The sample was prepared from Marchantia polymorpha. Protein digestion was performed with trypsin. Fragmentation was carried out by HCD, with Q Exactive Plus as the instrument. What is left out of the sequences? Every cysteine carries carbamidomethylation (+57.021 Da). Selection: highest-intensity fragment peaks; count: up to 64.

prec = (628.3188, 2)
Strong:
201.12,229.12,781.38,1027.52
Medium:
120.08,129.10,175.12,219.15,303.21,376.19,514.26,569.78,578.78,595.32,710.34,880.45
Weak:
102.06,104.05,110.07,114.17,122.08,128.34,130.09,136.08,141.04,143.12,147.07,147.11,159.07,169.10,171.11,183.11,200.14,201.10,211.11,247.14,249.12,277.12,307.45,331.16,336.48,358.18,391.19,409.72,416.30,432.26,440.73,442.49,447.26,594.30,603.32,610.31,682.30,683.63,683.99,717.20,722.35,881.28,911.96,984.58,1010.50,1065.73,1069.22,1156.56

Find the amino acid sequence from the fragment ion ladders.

Given a precursor m/z of 628.3188 and a charge of 2+, the neutral mass equals 1254.623 Da.

y series, C-terminal residue first, counted from water plus a proton (19.018):
y1 175.12: +156.10 = R
y2 303.21: +128.09 = K
y3 432.26: +129.05 = E
y4 595.32: +163.06 = Y
y5 710.34: +115.02 = D
y6 781.38: +71.04 = A
y7 880.45: +99.07 = V
y8 1027.52: +147.07 = F
y9 1156.56: +129.04 = E
Beyond the last y ion, up to the whole peptide (MH+): 99.07 = V

b series, N-terminal residue first, counted from a proton (1.007):
b2 229.12: +228.11 = tentatively D + L/I, or E + V, or M + P, order unknown
b3 376.19: +147.07 = F

The sequence assigned to this spectrum is VEFVADYEKR, and its computed mass is 1254.624 Da.

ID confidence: 0.99
Labelled peaks: 102.06 is imm. E | 120.08 is imm. F | 136.08 is imm. Y | 143.12 is int. VA-CO | 171.11 is int. VA | 175.12 is y1 | 201.12 is a2 | 211.11 is b2-H2O | 219.15 is int. FV-CO | 229.12 is b2 | 247.14 is int. FV | 249.12 is int. EF-CO | 277.12 is int. EF | 303.21 is y2 | 358.18 is b3-H2O | 376.19 is b3 | 391.19 is y6^2 | 432.26 is y3 | 440.73 is y7^2 | 514.26 is y8^2 | 569.78 is y9-H2O^2 | 578.78 is y9^2 | 595.32 is y4 | 710.34 is y5 | 781.38 is y6 | 880.45 is y7 | 1010.50 is y8-NH3 | 1027.52 is y8 | 1156.56 is y9